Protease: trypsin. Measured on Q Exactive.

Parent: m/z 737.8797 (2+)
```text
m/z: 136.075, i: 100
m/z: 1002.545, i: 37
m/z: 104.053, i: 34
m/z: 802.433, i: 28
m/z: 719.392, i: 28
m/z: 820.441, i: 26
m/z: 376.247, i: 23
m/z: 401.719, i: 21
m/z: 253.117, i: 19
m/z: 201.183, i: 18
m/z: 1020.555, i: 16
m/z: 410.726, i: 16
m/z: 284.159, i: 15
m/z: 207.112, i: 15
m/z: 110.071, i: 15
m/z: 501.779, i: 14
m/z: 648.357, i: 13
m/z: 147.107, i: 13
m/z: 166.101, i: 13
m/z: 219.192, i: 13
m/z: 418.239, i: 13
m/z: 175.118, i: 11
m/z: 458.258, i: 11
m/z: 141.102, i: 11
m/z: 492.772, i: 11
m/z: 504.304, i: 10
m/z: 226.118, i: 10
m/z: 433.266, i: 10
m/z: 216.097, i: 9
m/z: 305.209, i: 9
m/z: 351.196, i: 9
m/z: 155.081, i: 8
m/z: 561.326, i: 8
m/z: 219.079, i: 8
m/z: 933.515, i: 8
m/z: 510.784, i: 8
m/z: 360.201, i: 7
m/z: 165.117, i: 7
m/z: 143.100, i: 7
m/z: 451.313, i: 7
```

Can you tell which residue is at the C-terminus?
Alanine, symbol A.

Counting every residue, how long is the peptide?
Peptide length = 13 residues.

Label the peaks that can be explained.
Imm-M	104.053
Imm-Y	136.075
internal AGS	216.097
internal SM	219.079
y(2)	253.117
whole tag	305.209
b(1)	376.247
b(2)	433.266
b(3)	504.304
b(4)	561.326
b(5)	648.357
b(6)	719.392
b(7)-18	802.433
b(7)	820.441
b(8)	933.515
b(9)-18	1002.545
b(9)	1020.555

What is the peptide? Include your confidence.
(+304.21)-AGAGSATLSMAYA (99%)